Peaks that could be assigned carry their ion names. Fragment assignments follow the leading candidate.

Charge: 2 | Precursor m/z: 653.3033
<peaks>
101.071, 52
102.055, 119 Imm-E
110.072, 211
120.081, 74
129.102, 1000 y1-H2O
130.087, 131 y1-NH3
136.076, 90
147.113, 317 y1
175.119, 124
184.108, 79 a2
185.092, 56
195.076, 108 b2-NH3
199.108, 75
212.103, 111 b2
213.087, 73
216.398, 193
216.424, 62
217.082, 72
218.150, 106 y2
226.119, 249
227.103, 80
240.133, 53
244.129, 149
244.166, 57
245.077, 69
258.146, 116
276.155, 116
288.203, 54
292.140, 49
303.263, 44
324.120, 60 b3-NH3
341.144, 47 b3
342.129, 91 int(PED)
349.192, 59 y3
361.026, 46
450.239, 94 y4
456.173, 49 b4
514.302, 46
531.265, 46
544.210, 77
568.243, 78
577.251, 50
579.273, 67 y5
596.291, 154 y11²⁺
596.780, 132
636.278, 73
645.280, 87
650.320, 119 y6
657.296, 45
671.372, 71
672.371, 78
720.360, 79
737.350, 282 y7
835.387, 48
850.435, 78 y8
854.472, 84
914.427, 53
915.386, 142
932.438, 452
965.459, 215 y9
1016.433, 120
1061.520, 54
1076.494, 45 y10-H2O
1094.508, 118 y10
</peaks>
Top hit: NPEDLSAETMAK 0.99
Molecular formula: C53H88N14O22S
Calculated mass: 1304.5918 Da
Error: +0.2 ppm
Matched intensity: 46%
Source protein: Protein phosphatase methylesterase 1 (PPME1, Q9Y570)
Species: Homo sapiens
Neutral mass: 1304.592 Da

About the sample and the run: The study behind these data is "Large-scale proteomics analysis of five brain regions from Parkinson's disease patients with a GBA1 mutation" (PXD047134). Source organism: Homo sapiens. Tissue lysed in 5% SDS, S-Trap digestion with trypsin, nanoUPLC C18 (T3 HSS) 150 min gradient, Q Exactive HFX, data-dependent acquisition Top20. Sample details: material: brain tissue; clinical group: control. Protease used: trypsin. Precursors were fragmented using HCD.